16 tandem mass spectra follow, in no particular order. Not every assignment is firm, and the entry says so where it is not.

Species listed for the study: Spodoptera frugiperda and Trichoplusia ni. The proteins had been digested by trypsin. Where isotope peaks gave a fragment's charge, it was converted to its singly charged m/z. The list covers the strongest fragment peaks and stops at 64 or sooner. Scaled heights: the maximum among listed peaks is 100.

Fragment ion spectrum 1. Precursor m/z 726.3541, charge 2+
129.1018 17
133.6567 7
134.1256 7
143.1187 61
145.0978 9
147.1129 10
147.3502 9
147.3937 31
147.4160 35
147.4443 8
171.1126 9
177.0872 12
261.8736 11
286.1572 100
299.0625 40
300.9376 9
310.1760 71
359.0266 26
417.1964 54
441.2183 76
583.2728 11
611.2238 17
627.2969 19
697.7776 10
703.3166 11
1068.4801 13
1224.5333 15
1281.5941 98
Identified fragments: -
Likeliest peptide: unknown

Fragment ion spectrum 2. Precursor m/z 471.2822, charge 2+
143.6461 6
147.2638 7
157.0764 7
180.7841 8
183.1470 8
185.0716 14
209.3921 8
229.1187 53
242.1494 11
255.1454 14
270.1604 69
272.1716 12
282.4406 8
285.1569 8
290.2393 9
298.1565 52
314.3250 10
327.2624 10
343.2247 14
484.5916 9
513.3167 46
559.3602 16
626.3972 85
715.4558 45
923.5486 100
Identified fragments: -
Likeliest peptide: no reliable match

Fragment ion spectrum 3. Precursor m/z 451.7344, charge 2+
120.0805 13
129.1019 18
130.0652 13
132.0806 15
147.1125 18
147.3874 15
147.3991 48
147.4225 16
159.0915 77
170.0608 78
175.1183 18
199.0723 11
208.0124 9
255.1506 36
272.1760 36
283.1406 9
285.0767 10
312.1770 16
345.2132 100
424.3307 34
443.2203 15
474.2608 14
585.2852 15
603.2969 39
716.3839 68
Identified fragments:
147.1125 y1
345.2132 y3
474.2608 y4
603.2969 y5
716.3839 y6
129.1019 y1-18
585.2852 y5-18
272.1760 a2
443.2203 precursor-17^2
159.0915 immonium W
Likeliest peptide: WLEEPTK, probability 0.95
Elemental formula: C42H63N9O13; Precursor error: -0.3 ppm

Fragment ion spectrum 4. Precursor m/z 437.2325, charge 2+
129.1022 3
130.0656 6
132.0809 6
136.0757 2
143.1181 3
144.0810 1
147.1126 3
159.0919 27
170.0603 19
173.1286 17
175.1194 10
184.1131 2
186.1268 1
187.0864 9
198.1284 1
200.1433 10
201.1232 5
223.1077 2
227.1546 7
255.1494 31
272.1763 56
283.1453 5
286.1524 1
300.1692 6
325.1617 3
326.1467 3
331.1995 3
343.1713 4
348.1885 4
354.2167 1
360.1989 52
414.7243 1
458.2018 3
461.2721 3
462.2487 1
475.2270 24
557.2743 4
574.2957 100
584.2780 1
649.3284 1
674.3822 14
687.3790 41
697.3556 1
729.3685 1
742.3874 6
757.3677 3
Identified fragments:
175.1194 y1
360.1989 y3
475.2270 y4
574.2957 y5
687.3790 y6
300.1692 b2
286.1524 y2-17
343.1713 y3-17
458.2018 y4-17
557.2743 y5-17
272.1763 a2
159.0919 immonium W
Likeliest peptide: WIVDGQR, probability 0.90
Elemental formula: C39H60N12O11; Precursor error: -0.0 ppm

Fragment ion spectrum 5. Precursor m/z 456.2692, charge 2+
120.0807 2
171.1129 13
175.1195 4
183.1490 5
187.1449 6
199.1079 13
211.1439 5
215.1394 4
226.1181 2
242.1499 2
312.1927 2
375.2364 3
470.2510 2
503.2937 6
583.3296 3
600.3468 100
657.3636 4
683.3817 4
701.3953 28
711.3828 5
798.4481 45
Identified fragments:
175.1195 y1
375.2364 y3
503.2937 y4
600.3468 y5
701.3953 y6
798.4481 y7
211.1439 b2
312.1927 b3
683.3817 y6-18
183.1490 a2
171.1129 internal-PT-28
199.1079 internal-PT
226.1181 internal-PQ
Likeliest peptide: IPTPQSIR, probability 0.98
Elemental formula: C40H70N12O12; Precursor error: +0.3 ppm

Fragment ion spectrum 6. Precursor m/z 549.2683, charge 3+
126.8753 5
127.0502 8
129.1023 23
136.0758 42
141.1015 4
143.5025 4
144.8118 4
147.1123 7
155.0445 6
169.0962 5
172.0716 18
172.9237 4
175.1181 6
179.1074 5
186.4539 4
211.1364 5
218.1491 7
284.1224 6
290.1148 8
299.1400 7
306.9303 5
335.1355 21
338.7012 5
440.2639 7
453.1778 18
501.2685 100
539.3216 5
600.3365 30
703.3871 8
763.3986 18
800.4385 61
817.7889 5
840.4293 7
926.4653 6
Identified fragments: -
Likeliest peptide: unassigned

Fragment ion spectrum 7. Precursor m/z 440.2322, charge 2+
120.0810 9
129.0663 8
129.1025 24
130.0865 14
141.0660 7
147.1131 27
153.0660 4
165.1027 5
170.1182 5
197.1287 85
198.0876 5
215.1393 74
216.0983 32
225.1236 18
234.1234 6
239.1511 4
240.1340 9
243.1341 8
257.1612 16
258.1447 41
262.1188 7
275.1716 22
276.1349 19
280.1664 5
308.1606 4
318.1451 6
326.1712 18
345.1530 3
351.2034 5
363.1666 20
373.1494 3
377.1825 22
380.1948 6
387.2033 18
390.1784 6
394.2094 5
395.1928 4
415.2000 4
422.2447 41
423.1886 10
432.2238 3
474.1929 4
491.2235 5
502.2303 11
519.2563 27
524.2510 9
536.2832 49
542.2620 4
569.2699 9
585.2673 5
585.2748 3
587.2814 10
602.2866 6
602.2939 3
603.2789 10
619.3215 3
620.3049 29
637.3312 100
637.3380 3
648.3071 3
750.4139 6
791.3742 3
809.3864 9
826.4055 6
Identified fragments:
147.1131 y1
275.1716 y2
422.2447 y3
536.2832 y4
637.3312 y5
750.4139 y6
243.1341 b2
129.1025 y1-18
130.0865 y1-17
257.1612 y2-18
258.1447 y2-17
519.2563 y4-17
619.3215 y5-18
620.3049 y5-17
225.1236 b2-18
326.1712 b3-18
587.2814 b5-18
215.1393 a2
198.0876 internal-TN-18
216.0983 internal-TN
234.1234 internal-NF-28
262.1188 internal-NF
276.1349 internal-FQ
345.1530 internal-TNF-18
363.1666 internal-TNF
390.1784 internal-NFQ
491.2235 internal-TNFQ
120.0810 immonium F
Likeliest peptide: ELTNFQK, probability 0.98
Elemental formula: C39H62N10O13; Precursor error: +0.1 ppm

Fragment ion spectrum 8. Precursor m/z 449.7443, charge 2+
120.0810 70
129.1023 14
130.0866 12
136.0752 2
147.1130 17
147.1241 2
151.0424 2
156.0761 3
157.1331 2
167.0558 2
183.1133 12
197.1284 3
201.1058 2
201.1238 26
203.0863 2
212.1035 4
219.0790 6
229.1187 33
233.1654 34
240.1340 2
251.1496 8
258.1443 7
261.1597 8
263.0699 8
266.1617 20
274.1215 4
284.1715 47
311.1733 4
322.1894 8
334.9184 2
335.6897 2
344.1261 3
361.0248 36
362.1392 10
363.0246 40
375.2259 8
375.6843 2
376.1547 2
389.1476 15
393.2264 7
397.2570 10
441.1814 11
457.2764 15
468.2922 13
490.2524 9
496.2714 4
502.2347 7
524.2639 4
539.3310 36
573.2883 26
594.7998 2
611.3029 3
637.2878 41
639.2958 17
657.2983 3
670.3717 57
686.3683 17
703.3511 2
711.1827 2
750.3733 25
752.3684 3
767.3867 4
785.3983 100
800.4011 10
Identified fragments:
147.1130 y1
284.1715 y2
397.2570 y3
468.2922 y4
539.3310 y5
670.3717 y6
335.6897 y6^2
785.3983 y7
229.1187 b2
502.2347 b5
129.1023 y1-18
130.0866 y1-17
266.1617 y2-18
767.3867 y7-18
201.1238 a2
203.0863 internal-MA
251.1496 internal-LH
274.1215 internal-MAA
322.1894 internal-ALH
389.1476 internal-DMAA
393.2264 internal-AALH
Likeliest peptide: IDMAALHK, probability 0.99
Elemental formula: C39H67N11O11S; Precursor error: -0.2 ppm

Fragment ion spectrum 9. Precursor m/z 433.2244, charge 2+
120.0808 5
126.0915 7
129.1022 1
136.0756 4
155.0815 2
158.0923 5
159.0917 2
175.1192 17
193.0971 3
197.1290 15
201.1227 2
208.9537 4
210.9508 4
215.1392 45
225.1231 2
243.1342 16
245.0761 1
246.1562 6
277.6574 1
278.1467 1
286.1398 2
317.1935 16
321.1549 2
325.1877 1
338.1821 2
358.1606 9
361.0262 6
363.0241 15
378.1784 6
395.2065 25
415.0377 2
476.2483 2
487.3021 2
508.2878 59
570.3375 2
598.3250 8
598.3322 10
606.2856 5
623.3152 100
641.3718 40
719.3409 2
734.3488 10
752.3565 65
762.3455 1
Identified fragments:
175.1192 y1
338.1821 y2
395.2065 y3
508.2878 y4
623.3152 y5
752.3565 y6
243.1342 b2
358.1606 b3
158.0923 y1-17
321.1549 y2-17
378.1784 y3-17
606.2856 y5-17
734.3488 y6-18
225.1231 b2-18
215.1392 a2
245.0761 internal-ED
286.1398 internal-DLG
136.0756 immonium Y
Likeliest peptide: LEDLGYR, probability 0.98
Elemental formula: C38H60N10O13; Precursor error: +0.1 ppm

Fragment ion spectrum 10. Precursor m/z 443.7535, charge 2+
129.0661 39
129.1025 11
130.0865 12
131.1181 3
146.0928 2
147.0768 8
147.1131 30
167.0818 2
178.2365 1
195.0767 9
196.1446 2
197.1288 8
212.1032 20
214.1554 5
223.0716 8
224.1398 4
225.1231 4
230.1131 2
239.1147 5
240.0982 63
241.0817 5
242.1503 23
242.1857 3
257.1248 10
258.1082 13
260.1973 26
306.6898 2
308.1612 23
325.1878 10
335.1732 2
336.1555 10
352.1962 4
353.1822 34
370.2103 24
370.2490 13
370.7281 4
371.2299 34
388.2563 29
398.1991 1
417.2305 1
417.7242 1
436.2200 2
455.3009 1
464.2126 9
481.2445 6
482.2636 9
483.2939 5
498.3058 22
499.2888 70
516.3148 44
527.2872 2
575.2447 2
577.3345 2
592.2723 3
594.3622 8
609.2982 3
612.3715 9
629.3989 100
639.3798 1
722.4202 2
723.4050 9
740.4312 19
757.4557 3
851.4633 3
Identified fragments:
147.1131 y1
260.1973 y2
388.2563 y3
516.3148 y4
629.3989 y5
757.4557 y6
258.1082 b2
129.1025 y1-18
130.0865 y1-17
242.1857 y2-18
371.2299 y3-17
498.3058 y4-18
499.2888 y4-17
612.3715 y5-17
306.6898 y5-17^2
740.4312 y6-17
240.0982 b2-18
241.0817 b2-17
353.1822 b3-18
481.2445 b4-18
609.2982 b5-18
230.1131 a2
214.1554 internal-QL-28
242.1503 internal-QL
257.1248 internal-QQ
370.2103 internal-QLQ
483.2939 internal-LQQL
Likeliest peptide: EQLQQLK, probability 0.98
Elemental formula: C38H67N11O13; Precursor error: +0.5 ppm

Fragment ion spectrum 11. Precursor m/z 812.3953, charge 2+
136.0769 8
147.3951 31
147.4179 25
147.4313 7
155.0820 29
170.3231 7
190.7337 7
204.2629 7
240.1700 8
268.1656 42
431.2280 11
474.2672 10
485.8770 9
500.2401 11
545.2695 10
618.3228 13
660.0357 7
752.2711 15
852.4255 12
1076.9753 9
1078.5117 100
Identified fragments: -
Likeliest peptide: no confident match

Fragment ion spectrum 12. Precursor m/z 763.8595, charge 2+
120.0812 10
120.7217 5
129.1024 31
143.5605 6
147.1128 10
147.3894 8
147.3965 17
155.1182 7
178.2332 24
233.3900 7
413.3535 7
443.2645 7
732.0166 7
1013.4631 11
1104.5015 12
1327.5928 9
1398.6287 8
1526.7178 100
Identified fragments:
147.1128 y1
1013.4631 y8
1327.5928 y11
1398.6287 y12
1104.5015 b10
129.1024 y1-18
1526.7178 precursor
120.0812 immonium F
Likeliest peptide: KAANEEAFDQFEK, probability 0.90
Elemental formula: C67H99N17O24; Precursor error: -0.3 ppm

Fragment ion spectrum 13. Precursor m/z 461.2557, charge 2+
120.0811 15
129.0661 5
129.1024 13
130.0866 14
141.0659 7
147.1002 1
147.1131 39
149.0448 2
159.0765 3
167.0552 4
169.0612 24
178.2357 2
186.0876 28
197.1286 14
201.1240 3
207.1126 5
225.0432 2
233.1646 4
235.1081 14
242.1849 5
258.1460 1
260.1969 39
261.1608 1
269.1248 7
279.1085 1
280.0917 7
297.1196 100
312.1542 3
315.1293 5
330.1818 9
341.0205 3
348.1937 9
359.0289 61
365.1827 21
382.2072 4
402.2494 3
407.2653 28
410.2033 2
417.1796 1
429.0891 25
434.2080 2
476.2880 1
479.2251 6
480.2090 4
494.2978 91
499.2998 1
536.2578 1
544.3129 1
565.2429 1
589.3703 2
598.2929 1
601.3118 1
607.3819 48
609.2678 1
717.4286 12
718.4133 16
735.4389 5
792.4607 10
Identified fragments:
147.1131 y1
260.1969 y2
407.2653 y3
494.2978 y4
607.3819 y5
735.4389 y6
792.4607 y7
315.1293 b3
129.1024 y1-18
130.0866 y1-17
242.1849 y2-18
476.2880 y4-18
589.3703 y5-18
717.4286 y6-18
718.4133 y6-17
169.0612 b2-18
297.1196 b3-18
410.2033 b4-18
159.0765 a2
186.0876 internal-GQ
201.1240 internal-LS
207.1126 internal-SF-28
233.1646 internal-FL-28
235.1081 internal-SF
261.1608 internal-FL
330.1818 internal-LSF-18
348.1937 internal-LSF
120.0811 immonium F
Likeliest peptide: EGQLSFLK, probability 0.99
Elemental formula: C42H68N10O13; Precursor error: +0.1 ppm

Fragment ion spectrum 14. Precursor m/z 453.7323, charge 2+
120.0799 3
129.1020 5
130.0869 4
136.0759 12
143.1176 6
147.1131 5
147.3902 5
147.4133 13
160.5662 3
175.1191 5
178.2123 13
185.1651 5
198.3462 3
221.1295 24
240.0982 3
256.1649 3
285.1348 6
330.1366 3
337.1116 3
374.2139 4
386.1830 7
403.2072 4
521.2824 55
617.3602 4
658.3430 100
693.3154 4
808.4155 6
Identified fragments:
175.1191 y1
374.2139 y3
521.2824 y4
658.3430 y5
403.2072 y6^2
386.1830 b3
221.1295 a2
285.1348 internal-FH
120.0799 immonium F
Likeliest peptide: TFHFQAR, probability 0.85
Elemental formula: C42H59N13O10; Precursor error: -0.8 ppm

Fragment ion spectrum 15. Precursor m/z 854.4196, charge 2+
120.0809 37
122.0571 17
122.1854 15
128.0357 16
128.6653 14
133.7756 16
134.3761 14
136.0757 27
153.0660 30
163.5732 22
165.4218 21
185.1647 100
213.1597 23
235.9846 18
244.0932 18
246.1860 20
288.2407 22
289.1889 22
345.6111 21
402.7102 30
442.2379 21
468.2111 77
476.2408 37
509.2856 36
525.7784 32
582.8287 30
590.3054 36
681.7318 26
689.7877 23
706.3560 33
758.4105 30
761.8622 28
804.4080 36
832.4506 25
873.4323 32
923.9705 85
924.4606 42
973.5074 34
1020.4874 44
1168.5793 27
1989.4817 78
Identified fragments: -
Likeliest peptide: unassigned

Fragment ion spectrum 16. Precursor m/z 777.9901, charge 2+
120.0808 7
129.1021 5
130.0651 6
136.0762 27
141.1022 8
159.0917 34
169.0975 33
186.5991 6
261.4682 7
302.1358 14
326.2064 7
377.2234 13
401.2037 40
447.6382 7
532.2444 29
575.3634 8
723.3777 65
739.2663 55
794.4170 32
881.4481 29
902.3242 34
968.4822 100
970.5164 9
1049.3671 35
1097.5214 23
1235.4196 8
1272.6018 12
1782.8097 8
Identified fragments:
129.1021 y1-18
120.0808 immonium F
Likeliest peptide: KPKEPVTFRVLIK, probability 0.45